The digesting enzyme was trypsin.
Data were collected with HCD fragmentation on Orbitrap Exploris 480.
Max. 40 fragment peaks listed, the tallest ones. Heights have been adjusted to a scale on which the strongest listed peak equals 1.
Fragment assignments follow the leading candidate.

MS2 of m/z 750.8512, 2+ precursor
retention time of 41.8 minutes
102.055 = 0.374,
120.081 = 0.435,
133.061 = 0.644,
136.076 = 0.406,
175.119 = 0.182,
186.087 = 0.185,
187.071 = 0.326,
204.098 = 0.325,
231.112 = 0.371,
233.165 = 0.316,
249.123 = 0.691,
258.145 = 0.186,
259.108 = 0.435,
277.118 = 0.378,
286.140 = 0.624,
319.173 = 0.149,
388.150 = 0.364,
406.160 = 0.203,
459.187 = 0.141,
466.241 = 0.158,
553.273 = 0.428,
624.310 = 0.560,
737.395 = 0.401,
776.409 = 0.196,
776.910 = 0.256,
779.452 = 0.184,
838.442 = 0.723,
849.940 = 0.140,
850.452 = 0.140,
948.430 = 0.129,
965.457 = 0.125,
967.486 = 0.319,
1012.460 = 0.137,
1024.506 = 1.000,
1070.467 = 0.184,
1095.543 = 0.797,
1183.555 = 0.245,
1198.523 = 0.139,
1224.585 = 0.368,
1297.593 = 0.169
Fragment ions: 102.055 = a1; 120.081 = F immonium; 175.119 = y1; 187.071 = int GE; 249.123 = a2; 259.108 = b2-H2O; 277.118 = b2; 319.173 = y3; 388.150 = b3-H2O; 406.160 = b3; 459.187 = b4-H2O; 466.241 = y4; 553.273 = y5; 624.310 = y6; 737.395 = y7; 838.442 = y8; 948.430 = b9; 967.486 = y9; 1024.506 = y10; 1095.543 = y11; 1224.585 = y12
First choice: EFEAGETLASFGSR [near certain, 99%]
Calculated mass: 1499.6892 Da
Cleavages seen: 11 of 13
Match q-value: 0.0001
Source protein: Cyclic nucleotide-binding domain-containing protein (C0Q91_08775, A0A126Y1U2)
Organism: Streptomyces albidoflavus
Order taken from the database: E1-F2, G12-S13